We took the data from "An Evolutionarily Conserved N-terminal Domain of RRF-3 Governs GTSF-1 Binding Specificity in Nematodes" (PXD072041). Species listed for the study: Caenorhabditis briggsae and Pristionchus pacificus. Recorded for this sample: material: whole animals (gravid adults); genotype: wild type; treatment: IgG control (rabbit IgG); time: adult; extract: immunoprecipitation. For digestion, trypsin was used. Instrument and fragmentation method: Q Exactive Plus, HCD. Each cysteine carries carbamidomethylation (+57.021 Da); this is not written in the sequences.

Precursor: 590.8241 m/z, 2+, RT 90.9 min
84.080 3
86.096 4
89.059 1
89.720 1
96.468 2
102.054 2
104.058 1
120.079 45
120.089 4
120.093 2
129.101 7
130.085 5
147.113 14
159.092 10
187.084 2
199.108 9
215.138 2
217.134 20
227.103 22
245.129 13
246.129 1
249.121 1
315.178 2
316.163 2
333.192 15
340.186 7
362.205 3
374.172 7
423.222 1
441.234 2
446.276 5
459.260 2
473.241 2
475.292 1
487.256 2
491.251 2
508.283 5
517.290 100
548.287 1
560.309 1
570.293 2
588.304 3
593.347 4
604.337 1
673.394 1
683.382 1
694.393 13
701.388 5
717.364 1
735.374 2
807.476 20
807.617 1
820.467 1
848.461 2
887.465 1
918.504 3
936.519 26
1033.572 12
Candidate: FPEITFLWK
How sure: 0.50
Next best: FPEITFIWK (0.50)
Observed mass: 1179.634 Da
Explained peaks, taking the likeliest candidate:
84.080	immonium K-NH3
86.096	immonium L/I
102.054	immonium E
120.079	immonium F
129.101	y1-H2O
130.085	y1-NH3
147.113	y1
159.092	immonium W
199.108	internal-PE-CO
215.138	internal-IT
217.134	a2
227.103	internal-PE
245.129	b2
249.121	internal-TF
316.163	y2-NH3
333.192	y2
340.186	internal-PEI
362.205	internal-ITF
374.172	b3
441.234	internal-PEIT
446.276	y3
459.260	a4
475.292	internal-ITFL
487.256	b4
491.251	internal-EITF
508.283	y8-H2O^2
517.290	y8^2
548.287	internal-TFLW
560.309	a5
570.293	b5-H2O
588.304	b5
593.347	y4
694.393	y5
701.388	internal-PEITFL
717.364	b6-H2O
735.374	b6
807.476	y6
820.467	a7
848.461	b7
918.504	y7-H2O
936.519	y7
1033.572	y8